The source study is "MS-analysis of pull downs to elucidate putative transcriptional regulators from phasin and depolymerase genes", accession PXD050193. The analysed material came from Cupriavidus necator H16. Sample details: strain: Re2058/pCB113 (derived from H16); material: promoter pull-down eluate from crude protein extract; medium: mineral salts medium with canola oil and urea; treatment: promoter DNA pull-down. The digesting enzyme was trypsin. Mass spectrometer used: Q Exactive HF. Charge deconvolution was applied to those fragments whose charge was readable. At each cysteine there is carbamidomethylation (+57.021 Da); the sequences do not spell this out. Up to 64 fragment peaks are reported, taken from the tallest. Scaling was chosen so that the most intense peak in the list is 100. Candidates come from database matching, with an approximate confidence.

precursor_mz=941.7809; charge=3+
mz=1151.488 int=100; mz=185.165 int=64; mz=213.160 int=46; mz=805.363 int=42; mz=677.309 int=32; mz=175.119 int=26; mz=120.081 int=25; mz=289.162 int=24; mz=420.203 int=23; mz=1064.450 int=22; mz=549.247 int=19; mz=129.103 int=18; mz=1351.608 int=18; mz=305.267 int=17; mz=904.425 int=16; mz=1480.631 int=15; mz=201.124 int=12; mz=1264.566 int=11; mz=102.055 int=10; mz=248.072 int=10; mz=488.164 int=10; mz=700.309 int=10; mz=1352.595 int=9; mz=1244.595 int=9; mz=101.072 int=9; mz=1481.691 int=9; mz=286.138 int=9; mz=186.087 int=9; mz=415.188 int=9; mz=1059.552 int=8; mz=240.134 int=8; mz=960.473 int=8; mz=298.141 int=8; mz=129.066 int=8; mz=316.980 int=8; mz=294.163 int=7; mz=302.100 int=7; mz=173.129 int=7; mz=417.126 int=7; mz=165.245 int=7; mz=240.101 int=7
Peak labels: 101.072 (imm Q) | 102.055 (imm E) | 120.081 (imm F) | 129.066 (int. AG) | 173.129 (int. SI-CO) | 175.119 (y1) | 185.165 (a2) | 186.087 (int. AGG) | 201.124 (int. SI) | 213.160 (b2) | 248.072 (int. SC) | 286.138 (int. GDI) | 289.162 (y2) | 302.100 (int. DEG) | 417.126 (int. DEGD) | 420.203 (y3) | 549.247 (y4) | 677.309 (y5) | 700.309 (b7) | 805.363 (y6) | 904.425 (y7) | 960.473 (b9) | 1059.552 (b10) | 1064.450 (y8) | 1151.488 (y9) | 1244.595 (b13) | 1264.566 (y10) | 1351.608 (y11) | 1480.631 (y12)
Peptide: VIADEGDIFVAGGVESISCVQQEMNR - 0.99
Chemical formula: C118H191N33O43S2; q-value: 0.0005; Taxon: Cupriavidus necator